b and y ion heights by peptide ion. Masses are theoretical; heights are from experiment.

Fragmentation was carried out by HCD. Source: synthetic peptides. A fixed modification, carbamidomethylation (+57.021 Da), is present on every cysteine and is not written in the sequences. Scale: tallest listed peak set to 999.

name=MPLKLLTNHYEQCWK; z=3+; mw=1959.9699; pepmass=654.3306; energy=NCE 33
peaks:
* 147.113;710 = y_1
* 229.101;209 = b_2
* 333.192;412 = y_2
* 342.185;477 = b_3
* 470.280;204 = b_4
* 493.223;272 = y_3
* 524.802;104 = b_9^2
* 525.727;298 = y_7^2
* 583.364;126 = b_5
* 606.334;100 = b_10^2
* 621.281;180 = y_4
* 689.814;430 = y_10^2
* 696.448;153 = b_6
* 746.356;946 = y_11^2
* 750.324;622 = y_5
* 810.404;999 = y_12^2
* 814.900;87 = b_13^2
* 866.946;599 = y_13^2
* 913.387;880 = y_6
* 915.472;758 = y_14^2
* 1050.446;279 = y_7
* 1164.489;161 = y_8
* 1265.537;270 = y_9
* 1378.621;179 = y_10
END

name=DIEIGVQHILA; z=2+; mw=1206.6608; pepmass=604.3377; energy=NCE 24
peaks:
* 203.139;194 = y_2
* 229.118;534 = b_2
* 316.223;11 = y_3
* 358.161;999 = b_3
* 369.219;8 = y_7^2
* 425.761;55 = y_8^2
* 446.730;128 = b_8^2
* 453.282;84 = y_4
* 471.245;225 = b_4
* 490.282;174 = y_9^2
* 503.272;190 = b_9^2
* 528.266;87 = b_5
* 546.824;11 = y_10^2
* 559.814;150 = b_10^2
* 581.341;145 = y_5
* 627.335;60 = b_6
* 680.409;94 = y_6
* 737.430;818 = y_7
* 755.393;9 = b_7
* 850.515;421 = y_8
* 892.452;95 = b_8
* 979.557;333 = y_9
* 1005.536;336 = b_9
* 1118.620;17 = b_10
END

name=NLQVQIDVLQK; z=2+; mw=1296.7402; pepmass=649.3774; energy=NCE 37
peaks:
* 147.113;970 = y_1
* 228.134;816 = b_2
* 356.193;999 = b_3
* 388.255;352 = y_3
* 487.324;491 = y_4
* 602.351;514 = y_5
* 715.435;452 = y_6
* 843.493;521 = y_7
END